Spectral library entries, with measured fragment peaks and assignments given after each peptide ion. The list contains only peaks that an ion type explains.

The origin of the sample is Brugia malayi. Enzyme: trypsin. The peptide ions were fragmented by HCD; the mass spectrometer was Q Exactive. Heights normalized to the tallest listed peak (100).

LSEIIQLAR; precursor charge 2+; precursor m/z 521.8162
- 101.071/11 imm(Q)
- 102.055/39 imm(E)
- 158.092/16 y1-NH3
- 173.128/38 a2
- 175.118/51 y1
- 183.112/55 b2-H2O
- 201.123/34 b2
- 229.128/10 y2-NH3
- 246.155/18 y2
- 312.154/44 b3-H2O
- 330.165/35 b3
- 342.212/10 y3-NH3
- 355.232/12 int. IIQ
- 359.238/24 y3
- 415.254/9 a4
- 443.248/16 b4
- 469.285/8 y4-H2O
- 470.269/11 y4-NH3
- 487.297/56 y4
- 600.380/100 y5
- 713.463/59 y6
- 842.505/58 y7
- 929.538/51 y8
Assignment confidence: 0.99

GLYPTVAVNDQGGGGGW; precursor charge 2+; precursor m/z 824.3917
- 101.071/4 imm(Q)
- 136.075/100 imm(Y)
- 143.117/12 a2
- 159.091/25 imm(W)
- 171.112/22 b2
- 172.071/4 int. GGG
- 173.128/5 int. TV-CO
- 181.096/32 int. PT-H2O
- 183.112/5 int. TV-H2O
- 187.086/4 y1-H2O
- 199.107/17 int. PT
- 201.122/6 int. TV
- 205.096/27 y1
- 230.076/6 int. ND
- 244.107/6 y2-H2O
- 262.118/24 y2
- 270.180/7 int. VAV
- 280.164/19 int. PTV-H2O
- 298.175/12 int. PTV
- 334.175/7 b3
- 369.212/15 int. PTVA
- 468.279/7 int. PTVAV
- 490.203/11 y6
- 603.346/6 a6
- 613.331/12 b6-H2O
- 618.259/5 y7
- 631.341/11 b6
- 702.380/4 b7
- 783.435/5 b8-H2O
- 801.446/4 b8
- 847.330/13 y9
- 946.396/8 y10
- 1017.432/11 y11
- 1314.596/9 y14
Assignment confidence: 0.99

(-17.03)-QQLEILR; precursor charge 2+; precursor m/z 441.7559
- 101.071/3 imm(Q)
- 102.055/10 imm(E)
- 112.087/8 imm(R-NH3)
- 157.108/3 y1-H2O
- 158.092/27 y1-NH3
- 175.118/100 y1
- 199.180/14 int. IL-CO
- 212.102/22 a2
- 215.138/34 int. LE-CO
- 223.071/9 b2-NH3
- 225.123/6 int. LE-H2O
- 227.174/7 int. IL
- 240.097/69 b2
- 243.133/44 int. LE
- 271.176/26 y2-NH3
- 288.202/73 y2
- 322.210/4 y5(2+)
- 325.186/14 a3
- 336.154/5 b3-NH3
- 353.181/27 b3
- 356.216/4 int. LEI
- 384.259/3 y3-NH3
- 401.286/76 y3
- 465.196/6 b4-NH3
- 482.223/12 b4
- 512.318/23 y4-H2O
- 530.328/69 y4
- 643.411/41 y5
Assignment confidence: 0.99